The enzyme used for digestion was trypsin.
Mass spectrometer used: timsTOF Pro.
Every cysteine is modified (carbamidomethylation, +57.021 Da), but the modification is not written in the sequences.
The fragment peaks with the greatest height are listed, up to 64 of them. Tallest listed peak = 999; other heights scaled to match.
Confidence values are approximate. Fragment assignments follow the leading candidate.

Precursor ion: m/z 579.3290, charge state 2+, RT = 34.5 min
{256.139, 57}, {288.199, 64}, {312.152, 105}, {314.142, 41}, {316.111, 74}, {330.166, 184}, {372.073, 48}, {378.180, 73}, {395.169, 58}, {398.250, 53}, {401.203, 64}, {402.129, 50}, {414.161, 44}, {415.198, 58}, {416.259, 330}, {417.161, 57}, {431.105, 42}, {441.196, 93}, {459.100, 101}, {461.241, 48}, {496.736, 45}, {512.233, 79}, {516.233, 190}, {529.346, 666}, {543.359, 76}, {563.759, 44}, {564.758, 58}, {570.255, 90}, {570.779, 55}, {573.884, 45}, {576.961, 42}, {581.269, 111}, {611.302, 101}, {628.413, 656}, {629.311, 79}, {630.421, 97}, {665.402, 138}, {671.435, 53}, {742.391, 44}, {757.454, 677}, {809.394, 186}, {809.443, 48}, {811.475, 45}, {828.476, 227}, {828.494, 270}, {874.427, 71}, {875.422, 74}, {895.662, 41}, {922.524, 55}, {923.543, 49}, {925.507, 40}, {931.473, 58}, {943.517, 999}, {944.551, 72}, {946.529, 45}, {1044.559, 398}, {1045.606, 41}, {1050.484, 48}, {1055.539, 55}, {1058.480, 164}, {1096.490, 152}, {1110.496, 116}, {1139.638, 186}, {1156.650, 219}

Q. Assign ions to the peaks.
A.
ion	m/z
y2	288.199
y3	416.259
y4	529.346
y5	628.413
y6	757.454
y7	828.494
y8	943.517
y9	1044.559
b3	330.166
b4	401.203
b6	629.311
b7	742.391
y3-H2O	398.250
y7-NH3	811.475
y8-H2O	925.507
b3-H2O	312.152
b5-H2O	512.233
b6-H2O	611.302
internal DAE	316.111
internal TDAE	417.161

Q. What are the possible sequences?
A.
#1 LTDAEVLQIR	99%